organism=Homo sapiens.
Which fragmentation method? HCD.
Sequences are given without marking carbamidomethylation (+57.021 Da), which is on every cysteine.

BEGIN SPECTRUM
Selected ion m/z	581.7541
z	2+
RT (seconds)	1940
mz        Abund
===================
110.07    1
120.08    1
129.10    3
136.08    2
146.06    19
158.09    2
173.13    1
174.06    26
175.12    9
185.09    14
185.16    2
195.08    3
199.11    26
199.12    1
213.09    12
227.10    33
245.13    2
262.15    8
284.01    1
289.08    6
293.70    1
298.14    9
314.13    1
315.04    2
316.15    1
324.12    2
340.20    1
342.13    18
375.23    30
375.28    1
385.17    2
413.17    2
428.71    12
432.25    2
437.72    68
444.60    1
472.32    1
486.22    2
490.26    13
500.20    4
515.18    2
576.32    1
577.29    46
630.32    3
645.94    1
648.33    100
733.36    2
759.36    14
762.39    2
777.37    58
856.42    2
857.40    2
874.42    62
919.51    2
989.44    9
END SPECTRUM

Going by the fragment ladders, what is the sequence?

Precursor: m/z 581.7541; charge: 2+; neutral mass: 1161.494 Da.

The y ladder begins at 19.018 (water plus a proton) and is read from the C-terminus:
y1 175.12: +156.10 = R
y2 262.15: +87.03 = S
y3 375.23: +113.08 = L/I
y4 490.26: +115.03 = D
y5 577.29: +87.03 = S
y6 648.33: +71.04 = A
y7 777.37: +129.04 = E
y8 874.42: +97.05 = P
y9 989.44: +115.02 = D
What remains between the final y ion and the whole peptide (MH+)? 173.06 = M with the terminal +42.01

The b-ion series, read from the N-terminus, with a start of 1.007 (one proton):
b1 174.06: +173.05 = M with the terminal +42.01
b2 289.08: +115.02 = D
b4 515.18: +226.10 = a gap that fits E + P (order open)

Spectrum assigned to (+42.01)-MDPEASDLSR (calc. 1161.497 Da). The mass differences alone cannot distinguish L from I.

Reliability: confident
Peaks accounted for: {"648.33": "y6", "437.72": "y8++", "874.42": "y8", "777.37": "y7", "577.29": "y5", "227.10": "int. PE", "375.23": "y3", "174.06": "b1", "199.11": "int. PE-CO", "146.06": "a1", "342.13": "int. DPE", "185.09": "int. DP-CO", "759.36": "y7-H2O", "490.26": "y4", "213.09": "int. DP", "428.71": "y8-H2O++", "989.44": "y9", "175.12": "y1", "298.14": "int. PEA", "262.15": "y2", "289.08": "b2", "500.20": "int. PEASD", "630.32": "y6-H2O", "324.12": "int. DPE-H2O", "158.09": "y1-NH3", "385.17": "int. PEAS", "856.42": "y8-H2O", "413.17": "int. DPEA", "245.13": "y2-NH3", "486.22": "y9-H2O++", "857.40": "y8-NH3", "515.18": "b4", "316.15": "y6-NH3++"}